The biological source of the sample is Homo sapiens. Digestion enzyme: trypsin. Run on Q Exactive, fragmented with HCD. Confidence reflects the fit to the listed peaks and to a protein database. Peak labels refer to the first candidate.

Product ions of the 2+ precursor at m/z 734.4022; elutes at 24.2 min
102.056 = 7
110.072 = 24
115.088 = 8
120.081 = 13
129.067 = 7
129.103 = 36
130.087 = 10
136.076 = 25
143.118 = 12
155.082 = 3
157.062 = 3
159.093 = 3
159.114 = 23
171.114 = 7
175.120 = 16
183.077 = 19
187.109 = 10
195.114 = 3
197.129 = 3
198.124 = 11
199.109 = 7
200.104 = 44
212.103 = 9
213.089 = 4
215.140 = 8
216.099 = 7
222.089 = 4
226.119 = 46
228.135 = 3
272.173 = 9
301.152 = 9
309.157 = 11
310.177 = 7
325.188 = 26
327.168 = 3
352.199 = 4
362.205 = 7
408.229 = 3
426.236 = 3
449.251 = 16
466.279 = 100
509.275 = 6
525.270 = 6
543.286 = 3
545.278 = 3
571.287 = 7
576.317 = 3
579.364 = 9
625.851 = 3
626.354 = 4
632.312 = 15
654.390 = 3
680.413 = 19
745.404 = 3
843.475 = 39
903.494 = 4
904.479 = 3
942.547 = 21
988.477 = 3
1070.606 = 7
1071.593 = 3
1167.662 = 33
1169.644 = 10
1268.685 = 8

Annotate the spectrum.
175.120 is y1; 272.173 is y2; 466.279 is y4; 579.364 is y5; 680.413 is y6; 843.475 is y7; 942.547 is y8; 1070.606 is y9; 1167.662 is y10; 200.104 is b2; 301.152 is b3; 352.199 is y3-17; 449.251 is y4-17; 625.851 is y11-18^2; 183.077 is b2-17; 171.114 is int(TP-28); 195.114 is int(PP); 197.129 is int(TI-18); 198.124 is int(PQ-28); 199.109 is int(TP); 215.140 is int(TI); 226.119 is int(PQ); 228.135 is int(QV); 309.157 is int(QTP-18); 325.188 is int(PQV); 327.168 is int(QTP); 426.236 is int(TPQV); 136.076 is immonium Y; 626.354 is y11-18^2+i

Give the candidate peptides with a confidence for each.
AQTPQVYTIPPPR
Confidence: 99%

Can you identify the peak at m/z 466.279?
m/z 466.279 = y4; the last 4 residues (PPPR), charge 1+.

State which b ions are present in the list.
b2 and b3.

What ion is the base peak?
m/z 466.279: y4, the last 4 residues (PPPR), charge 1+.